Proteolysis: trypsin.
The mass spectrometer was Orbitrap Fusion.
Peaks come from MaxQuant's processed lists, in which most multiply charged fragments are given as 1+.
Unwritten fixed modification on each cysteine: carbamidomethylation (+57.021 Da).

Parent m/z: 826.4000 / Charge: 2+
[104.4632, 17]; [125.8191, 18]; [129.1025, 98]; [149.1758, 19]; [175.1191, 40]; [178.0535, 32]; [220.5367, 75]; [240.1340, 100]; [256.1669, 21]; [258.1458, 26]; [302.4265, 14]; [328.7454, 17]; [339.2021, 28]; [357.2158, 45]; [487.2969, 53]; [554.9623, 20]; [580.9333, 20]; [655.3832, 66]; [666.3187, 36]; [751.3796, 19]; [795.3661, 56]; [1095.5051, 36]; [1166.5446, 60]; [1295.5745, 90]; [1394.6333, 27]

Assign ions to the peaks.
175.1191 [y1 +R], 666.3187 [y6], 795.3661 [y7 +E], 1095.5051 [y10 +SNV], 1166.5446 [y11 +A], 1295.5745 [y12 +E], 1394.6333 [y13 +V], 258.1458 [b2 +EK], 357.2158 [b3 +V], 240.1340 [b2-H2O], 339.2021 [b3-H2O]

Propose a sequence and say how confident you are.
EKVEASNVEGATFDR
Posterior probability: 0.99